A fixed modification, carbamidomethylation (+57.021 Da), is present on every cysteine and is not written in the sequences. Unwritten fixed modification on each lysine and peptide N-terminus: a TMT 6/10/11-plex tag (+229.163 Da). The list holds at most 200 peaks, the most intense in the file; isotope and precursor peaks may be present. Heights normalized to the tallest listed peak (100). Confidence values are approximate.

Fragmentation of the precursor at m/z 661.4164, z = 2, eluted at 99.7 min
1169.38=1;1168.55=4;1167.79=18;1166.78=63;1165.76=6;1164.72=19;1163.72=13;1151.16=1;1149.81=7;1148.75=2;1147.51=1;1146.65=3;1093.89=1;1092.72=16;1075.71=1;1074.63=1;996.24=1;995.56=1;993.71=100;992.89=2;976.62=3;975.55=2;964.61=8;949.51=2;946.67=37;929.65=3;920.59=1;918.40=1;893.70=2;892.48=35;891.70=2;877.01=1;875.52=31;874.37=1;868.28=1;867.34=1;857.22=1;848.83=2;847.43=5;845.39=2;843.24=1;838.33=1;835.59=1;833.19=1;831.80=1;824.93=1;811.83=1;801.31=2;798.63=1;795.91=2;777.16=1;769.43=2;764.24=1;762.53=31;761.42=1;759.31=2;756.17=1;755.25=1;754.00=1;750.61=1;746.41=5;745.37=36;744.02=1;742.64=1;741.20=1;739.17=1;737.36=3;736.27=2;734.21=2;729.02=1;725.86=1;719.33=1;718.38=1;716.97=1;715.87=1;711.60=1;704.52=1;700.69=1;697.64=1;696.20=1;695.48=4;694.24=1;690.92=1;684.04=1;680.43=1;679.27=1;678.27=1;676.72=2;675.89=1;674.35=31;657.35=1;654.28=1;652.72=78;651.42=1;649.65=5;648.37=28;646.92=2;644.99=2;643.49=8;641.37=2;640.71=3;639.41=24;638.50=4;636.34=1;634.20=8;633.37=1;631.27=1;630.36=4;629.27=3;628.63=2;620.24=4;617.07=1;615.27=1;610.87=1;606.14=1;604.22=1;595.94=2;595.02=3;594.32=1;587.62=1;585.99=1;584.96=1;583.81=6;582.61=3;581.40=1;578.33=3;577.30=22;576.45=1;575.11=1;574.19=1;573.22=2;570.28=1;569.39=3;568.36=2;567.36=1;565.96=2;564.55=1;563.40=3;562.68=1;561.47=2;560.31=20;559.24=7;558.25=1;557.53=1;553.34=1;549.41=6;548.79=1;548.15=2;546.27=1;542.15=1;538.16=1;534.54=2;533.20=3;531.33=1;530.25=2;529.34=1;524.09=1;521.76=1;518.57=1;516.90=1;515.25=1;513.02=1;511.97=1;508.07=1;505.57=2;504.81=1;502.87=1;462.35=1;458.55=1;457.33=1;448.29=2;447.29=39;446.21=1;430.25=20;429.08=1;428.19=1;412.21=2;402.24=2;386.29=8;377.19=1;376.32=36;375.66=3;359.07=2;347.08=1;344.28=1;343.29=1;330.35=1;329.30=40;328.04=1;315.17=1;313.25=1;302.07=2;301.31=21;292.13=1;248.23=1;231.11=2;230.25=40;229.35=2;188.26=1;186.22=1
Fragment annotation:
y1 +K 376.32
y2 +A 447.29
y3 +L 560.31
y4 +N 674.35
y5 +A 745.37
y6 +F 892.48
y7 +T 993.71
b1 +V 329.30
b2 +T 430.25
b3 +F 577.30
b4 +A 648.37
b5 +N 762.53
b6 +L 875.52
b7 +A 946.67
y7-NH3 976.62
b3-H2O 559.24
b4-H2O 630.36
b7-NH3 929.65
a1 301.31
a2 402.24
a3 549.41
prec-H2O(2+) 652.72
y1 isotope 377.19
y2 isotope 448.29
y3 isotope 561.47
b3 isotope 578.33
b4-H2O isotope 631.27
y5 isotope 746.41
Call: VTFANLAK
Estimated confidence: 0.99
Monoisotopic mass: 1320.8171 Da
Error: +0.9 ppm
Explained intensity: 58%
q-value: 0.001
Stretches of unproven order: none

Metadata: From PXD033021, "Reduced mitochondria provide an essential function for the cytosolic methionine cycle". The sample comes from Paratrimastix pyriformis. Recorded for this sample: material: cells; tmt channels: differential centrifugation subcellular fractions (LOPIT). Protease used: trypsin. MS/MS on Orbitrap Fusion, fragmentation by CID. MS2 resolution: low (0.5 m/z tolerance).